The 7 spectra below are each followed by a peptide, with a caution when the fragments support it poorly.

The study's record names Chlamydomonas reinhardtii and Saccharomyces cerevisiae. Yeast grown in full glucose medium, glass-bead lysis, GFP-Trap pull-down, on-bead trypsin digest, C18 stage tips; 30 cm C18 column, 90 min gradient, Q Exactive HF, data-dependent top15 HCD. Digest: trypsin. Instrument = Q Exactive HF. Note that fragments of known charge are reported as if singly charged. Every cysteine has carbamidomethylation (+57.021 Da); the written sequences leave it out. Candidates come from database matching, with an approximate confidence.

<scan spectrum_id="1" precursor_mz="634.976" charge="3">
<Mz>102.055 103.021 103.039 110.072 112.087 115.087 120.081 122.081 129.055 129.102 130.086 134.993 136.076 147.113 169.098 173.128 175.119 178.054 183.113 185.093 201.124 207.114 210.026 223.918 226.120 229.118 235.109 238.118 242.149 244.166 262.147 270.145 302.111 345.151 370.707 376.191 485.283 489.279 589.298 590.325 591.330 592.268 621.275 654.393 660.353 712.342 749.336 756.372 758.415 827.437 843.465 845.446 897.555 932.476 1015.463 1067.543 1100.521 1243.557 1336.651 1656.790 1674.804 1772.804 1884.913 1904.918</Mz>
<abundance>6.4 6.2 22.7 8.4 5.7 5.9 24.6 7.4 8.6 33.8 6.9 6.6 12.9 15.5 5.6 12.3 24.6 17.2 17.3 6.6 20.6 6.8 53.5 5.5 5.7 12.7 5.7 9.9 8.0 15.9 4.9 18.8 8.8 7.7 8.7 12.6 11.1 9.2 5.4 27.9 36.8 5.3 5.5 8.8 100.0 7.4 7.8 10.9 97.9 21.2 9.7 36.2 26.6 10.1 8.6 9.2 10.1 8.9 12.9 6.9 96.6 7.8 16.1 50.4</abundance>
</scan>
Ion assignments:
* 112.09 = immonium R-NH3
* 120.08 = immonium F
* 175.12 = y1
* 201.12 = a2
* 229.12 = b2
* 262.15 = y2
* 376.19 = b3
* 660.35 = y7
* 712.34 = y14-NH3^2
* 1100.52 = y11
* 1243.56 = b11
* 1336.65 = y13-NH3
* 1656.79 = y16-H2O
* 1674.80 = y16
* 1772.80 = y17-NH3
Putative peptide: LDFSSPRPNNDGGR(me)GGSR (confidence 35%) or anything else (confidence 65%)
Neutral mass: 1901.906 Da

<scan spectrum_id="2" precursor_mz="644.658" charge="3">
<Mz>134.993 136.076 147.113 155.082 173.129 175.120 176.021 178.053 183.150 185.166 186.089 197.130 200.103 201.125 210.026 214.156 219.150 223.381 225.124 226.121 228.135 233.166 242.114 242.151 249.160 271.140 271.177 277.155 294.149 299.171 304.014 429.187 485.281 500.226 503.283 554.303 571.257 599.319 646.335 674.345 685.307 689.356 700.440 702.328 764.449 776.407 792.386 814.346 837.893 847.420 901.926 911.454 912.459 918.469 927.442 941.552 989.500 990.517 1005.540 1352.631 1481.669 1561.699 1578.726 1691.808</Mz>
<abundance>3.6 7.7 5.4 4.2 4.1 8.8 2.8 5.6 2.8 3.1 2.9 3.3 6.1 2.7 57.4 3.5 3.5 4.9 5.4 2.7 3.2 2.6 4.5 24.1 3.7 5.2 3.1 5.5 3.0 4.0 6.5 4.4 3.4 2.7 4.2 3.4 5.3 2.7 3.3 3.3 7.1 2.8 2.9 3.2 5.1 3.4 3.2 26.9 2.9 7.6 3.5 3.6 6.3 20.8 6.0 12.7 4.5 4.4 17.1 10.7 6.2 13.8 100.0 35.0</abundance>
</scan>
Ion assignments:
* 136.08 = immonium Y
* 147.11 = y1
* 294.15 = y2
* 429.19 = b3
* 500.23 = b4
* 503.28 = y9^2
* 554.30 = y4
* 571.26 = b5
* 685.31 = b6
* 700.44 = y6-CH4SO
* 764.45 = y6
* 814.35 = b7
* 927.44 = b8
* 941.55 = y9-CH4SO
* 1005.54 = y9
Putative peptide: YHQAANEIPGSPIFIM(ox)K (confidence 99%)
PTMs: oxidation on M16 | Organism: Saccharomyces cerevisiae | Neutral mass: 1930.952 Da

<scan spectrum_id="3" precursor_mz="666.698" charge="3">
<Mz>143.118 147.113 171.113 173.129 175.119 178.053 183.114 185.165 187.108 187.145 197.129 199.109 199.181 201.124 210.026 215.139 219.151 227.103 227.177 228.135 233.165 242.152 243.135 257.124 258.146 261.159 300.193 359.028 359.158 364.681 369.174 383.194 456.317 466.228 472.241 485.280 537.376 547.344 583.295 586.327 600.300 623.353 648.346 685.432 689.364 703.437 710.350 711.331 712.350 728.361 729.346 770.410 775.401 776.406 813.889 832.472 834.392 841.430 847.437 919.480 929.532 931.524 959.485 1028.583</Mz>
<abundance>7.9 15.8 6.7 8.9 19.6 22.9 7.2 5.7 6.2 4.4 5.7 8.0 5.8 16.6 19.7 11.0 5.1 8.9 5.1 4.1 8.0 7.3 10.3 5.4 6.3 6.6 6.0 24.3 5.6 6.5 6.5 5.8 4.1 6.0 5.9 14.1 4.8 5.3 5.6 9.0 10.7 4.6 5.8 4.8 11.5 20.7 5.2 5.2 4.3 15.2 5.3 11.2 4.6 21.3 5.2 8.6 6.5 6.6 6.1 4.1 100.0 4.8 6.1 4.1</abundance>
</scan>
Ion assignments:
* 147.11 = y1
* 215.14 = y4-NH3^2
* 242.15 = b2
* 258.15 = int(GVT)
* 300.19 = int(VTV)
* 359.16 = int(QTE)
* 383.19 = int(VPEG)
* 472.24 = b4
* 547.34 = y5
* 600.30 = b5
* 685.43 = y7-H2O
* 703.44 = y7
* 710.35 = b6-H2O
* 711.33 = b6-NH3
* 728.36 = b6
* 832.47 = y8
* 841.43 = b7
* 929.53 = y9
* 1028.58 = y10
Putative peptide: IQTEQQIEVPEGVTVSIK (confidence 99%)
PTMs: none | Organism: Saccharomyces cerevisiae | Neutral mass: 1997.072 Da

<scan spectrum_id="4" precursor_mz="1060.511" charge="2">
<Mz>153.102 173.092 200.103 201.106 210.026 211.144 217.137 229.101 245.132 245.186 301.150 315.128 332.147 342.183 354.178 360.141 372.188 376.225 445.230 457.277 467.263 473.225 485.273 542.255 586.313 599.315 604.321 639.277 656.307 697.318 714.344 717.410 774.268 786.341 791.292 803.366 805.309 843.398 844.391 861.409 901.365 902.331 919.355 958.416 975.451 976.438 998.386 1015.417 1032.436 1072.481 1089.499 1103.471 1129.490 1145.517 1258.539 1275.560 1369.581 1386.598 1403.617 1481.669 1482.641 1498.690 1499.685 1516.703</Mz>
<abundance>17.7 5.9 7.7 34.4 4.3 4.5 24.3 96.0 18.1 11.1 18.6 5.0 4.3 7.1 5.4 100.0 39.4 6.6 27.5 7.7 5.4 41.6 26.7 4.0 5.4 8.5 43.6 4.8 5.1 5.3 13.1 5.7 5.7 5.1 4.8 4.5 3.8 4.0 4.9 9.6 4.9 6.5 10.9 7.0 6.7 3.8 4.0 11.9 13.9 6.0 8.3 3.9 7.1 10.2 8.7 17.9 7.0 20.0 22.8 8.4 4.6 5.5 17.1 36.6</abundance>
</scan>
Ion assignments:
* 173.09 = b2
* 200.10 = int(AQ)
* 201.11 = int(PM-CO)
* 211.14 = int(LP)
* 217.14 = int(MI-CO)
* 229.10 = int(PM)
* 245.13 = int(MI)
* 245.19 = y2
* 301.15 = b3
* 315.13 = int(GEQ)
* 342.18 = int(LPM)
* 354.18 = b4-H2O
* 360.14 = int(PMM)
* 372.19 = b4
* 376.23 = y3
* 457.28 = a5
* 467.26 = b5-H2O
* 473.23 = int(LPMM)
* 485.27 = b5
* 599.32 = b6
* 604.32 = y5
* 697.32 = b7-NH3
* 714.34 = b7
* 717.41 = y6
* 843.40 = b8-H2O
* 844.39 = b8-NH3
* 861.41 = b8
* 975.45 = b9
* 1089.50 = b10
* 1129.49 = b11-NH3
* 1258.54 = b12-NH3
* 1275.56 = b12
* 1386.60 = b13-NH3
* 1403.62 = b13
* 1498.69 = b14-H2O
* 1499.69 = b14-NH3
* 1516.70 = b14
Putative peptide: TAQAINDFNNGEQLPMMIL (confidence 99%)
PTMs: none | Organism: Saccharomyces cerevisiae | Neutral mass: 2119.007 Da

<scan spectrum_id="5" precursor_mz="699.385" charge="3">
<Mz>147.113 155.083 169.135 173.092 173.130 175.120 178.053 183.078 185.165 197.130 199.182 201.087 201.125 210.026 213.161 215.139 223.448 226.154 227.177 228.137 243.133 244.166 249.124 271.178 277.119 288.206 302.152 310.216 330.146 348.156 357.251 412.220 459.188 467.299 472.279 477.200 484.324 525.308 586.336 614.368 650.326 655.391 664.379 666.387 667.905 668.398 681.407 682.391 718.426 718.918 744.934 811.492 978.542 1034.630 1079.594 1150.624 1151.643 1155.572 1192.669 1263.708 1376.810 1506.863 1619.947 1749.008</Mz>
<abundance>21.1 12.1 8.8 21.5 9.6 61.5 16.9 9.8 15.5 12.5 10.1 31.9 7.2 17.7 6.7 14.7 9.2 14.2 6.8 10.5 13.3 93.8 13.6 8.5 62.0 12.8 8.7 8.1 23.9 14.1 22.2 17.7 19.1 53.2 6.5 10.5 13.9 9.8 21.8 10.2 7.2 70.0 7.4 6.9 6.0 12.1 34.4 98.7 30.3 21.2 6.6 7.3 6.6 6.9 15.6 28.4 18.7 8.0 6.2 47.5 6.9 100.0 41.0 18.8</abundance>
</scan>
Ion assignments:
* 147.11 = y1
* 173.09 = a2
* 183.08 = b2-H2O
* 201.09 = b2
* 226.15 = y2-H2O
* 244.17 = y2
* 310.22 = int(PVL)
* 330.15 = b3-H2O
* 348.16 = b3
* 357.25 = y3
* 459.19 = b4-H2O
* 472.28 = y4
* 477.20 = b4
* 667.91 = y13^2
* 718.43 = y14^2
* 744.93 = y15-H2O^2
* 1034.63 = y10
* 1506.86 = y15
* 1619.95 = y16
* 1749.01 = y17
Putative peptide: EAFEIATSGRPGPVLVDLPK (confidence 99%)
PTMs: none | Organism: Saccharomyces cerevisiae | Neutral mass: 2095.133 Da

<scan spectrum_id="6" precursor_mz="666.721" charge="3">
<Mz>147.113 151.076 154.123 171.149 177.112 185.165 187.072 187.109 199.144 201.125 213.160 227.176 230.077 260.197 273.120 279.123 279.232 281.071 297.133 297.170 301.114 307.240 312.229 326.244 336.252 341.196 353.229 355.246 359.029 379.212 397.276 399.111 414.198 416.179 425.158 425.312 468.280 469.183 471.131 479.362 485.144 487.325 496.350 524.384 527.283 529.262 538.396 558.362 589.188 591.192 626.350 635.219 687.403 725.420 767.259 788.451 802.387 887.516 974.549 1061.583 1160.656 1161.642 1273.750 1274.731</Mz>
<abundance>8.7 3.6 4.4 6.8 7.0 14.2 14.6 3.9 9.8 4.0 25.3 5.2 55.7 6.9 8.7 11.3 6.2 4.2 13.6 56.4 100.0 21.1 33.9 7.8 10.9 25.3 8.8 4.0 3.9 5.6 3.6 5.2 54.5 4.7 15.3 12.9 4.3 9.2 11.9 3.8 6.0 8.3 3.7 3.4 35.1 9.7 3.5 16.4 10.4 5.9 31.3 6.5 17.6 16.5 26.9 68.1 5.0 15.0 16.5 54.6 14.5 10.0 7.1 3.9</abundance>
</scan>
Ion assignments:
* 147.11 = y1
* 171.15 = int(VV-CO)
* 185.17 = int(LV-CO)
* 187.11 = int(VS)
* 199.14 = int(VV)
* 201.13 = int(VT)
* 213.16 = int(LV)
* 227.18 = int(LL)
* 230.08 = b2
* 260.20 = y2
* 273.12 = a3
* 301.11 = b3
* 312.23 = int(LVV)
* 326.24 = int(LLV)
* 414.20 = b4
* 416.18 = int(TEAN)
* 425.31 = int(LLVV)
* 487.33 = y4
* 527.28 = b5
* 558.36 = y5
* 626.35 = b6
* 687.40 = y6
* 725.42 = b7
* 788.45 = y7
* 887.52 = y8
* 974.55 = y9
* 1061.58 = y10
* 1160.66 = y11
Putative peptide: (carb)-GEALLVVLVSSVTEANIIK (confidence 90%)
PTMs: carbamylation on the N-terminus | Organism: Saccharomyces cerevisiae | Neutral mass: 1997.141 Da

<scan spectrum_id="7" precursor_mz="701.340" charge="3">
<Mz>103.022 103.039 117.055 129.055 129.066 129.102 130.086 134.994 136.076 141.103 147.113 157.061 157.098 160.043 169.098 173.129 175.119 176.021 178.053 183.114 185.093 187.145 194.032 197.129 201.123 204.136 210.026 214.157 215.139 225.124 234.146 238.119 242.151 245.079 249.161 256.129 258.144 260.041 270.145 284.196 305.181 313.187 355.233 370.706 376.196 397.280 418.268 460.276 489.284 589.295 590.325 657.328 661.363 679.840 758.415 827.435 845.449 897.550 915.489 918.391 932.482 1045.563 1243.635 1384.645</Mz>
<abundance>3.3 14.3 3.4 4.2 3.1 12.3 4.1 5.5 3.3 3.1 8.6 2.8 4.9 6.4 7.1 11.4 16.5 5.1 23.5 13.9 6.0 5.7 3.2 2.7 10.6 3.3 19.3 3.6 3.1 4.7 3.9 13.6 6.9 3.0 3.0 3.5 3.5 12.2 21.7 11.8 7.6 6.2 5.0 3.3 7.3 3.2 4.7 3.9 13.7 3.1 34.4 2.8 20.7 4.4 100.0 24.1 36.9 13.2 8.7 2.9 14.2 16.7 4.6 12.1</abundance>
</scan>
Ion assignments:
* 129.10 = y1-H2O
* 130.09 = y1-NH3
* 147.11 = y1
* 187.15 = a2
* 197.13 = b2-H2O
* 201.12 = y4-NH3^2
* 215.14 = b2
* 234.15 = y2
* 258.14 = y5-H2O^2
* 305.18 = y3
* 370.71 = y7-H2O^2
* 418.27 = y4
* 661.36 = y6
* 758.42 = y7
* 827.44 = y8-H2O
* 845.45 = y8
Putative peptide: ITRSGDDWIPDSPQDLASK selected as M+1 (confidence 80%) or anything else (confidence 20%)
Neutral mass: 2100.998 Da (M+1 peak)